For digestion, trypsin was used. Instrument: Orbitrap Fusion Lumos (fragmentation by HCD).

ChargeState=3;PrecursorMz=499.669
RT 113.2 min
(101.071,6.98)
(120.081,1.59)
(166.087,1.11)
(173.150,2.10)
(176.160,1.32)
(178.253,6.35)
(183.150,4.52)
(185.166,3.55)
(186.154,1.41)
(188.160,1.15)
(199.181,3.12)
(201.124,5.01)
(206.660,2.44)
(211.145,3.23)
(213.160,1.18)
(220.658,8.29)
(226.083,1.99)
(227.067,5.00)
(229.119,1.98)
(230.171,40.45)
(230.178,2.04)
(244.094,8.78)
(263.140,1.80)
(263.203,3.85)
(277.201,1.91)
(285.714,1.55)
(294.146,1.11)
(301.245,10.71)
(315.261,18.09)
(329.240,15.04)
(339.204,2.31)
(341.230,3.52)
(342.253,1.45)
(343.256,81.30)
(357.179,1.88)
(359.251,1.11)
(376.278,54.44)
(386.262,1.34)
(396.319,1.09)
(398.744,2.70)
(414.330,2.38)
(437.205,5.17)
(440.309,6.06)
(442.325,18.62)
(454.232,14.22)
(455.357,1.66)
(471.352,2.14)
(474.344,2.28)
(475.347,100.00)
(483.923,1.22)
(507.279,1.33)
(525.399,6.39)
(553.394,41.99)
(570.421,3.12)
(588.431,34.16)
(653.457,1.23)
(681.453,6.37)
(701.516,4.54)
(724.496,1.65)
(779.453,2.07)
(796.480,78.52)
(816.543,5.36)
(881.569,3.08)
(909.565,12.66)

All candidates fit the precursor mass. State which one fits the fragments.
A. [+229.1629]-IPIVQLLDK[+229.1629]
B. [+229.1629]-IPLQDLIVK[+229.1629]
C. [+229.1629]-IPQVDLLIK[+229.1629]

It is B, [+229.1629]-IPLQDLIVK[+229.1629]. Matches (b and y ions) = 4 for A, 11 for B and 3 for C.

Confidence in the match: 99%
Annotation: 101.071 [Imm-Q], 183.150 [internal-PL-CO], 185.166 [internal-IV-CO], 201.124 [internal-DL-CO], 211.145 [internal-PL], 213.160 [internal-IV], 229.119 [internal-DL], 230.171 [whole tag], 244.094 [internal-QD], 315.261 [a1], 339.204 [internal-PLQ], 343.256 [b1], 357.179 [internal-LQD], 359.251 [y1-NH3], 376.278 [y1], 440.309 [b2], 454.232 [internal-PLQD], 475.347 [y2], 525.399 [a3], 553.394 [b3], 570.421 [y3-H2O], 588.431 [y3], 653.457 [a4], 681.453 [b4], 701.516 [y4], 779.453 [b5-NH3], 796.480 [b5], 816.543 [y5], 881.569 [a6], 909.565 [b6]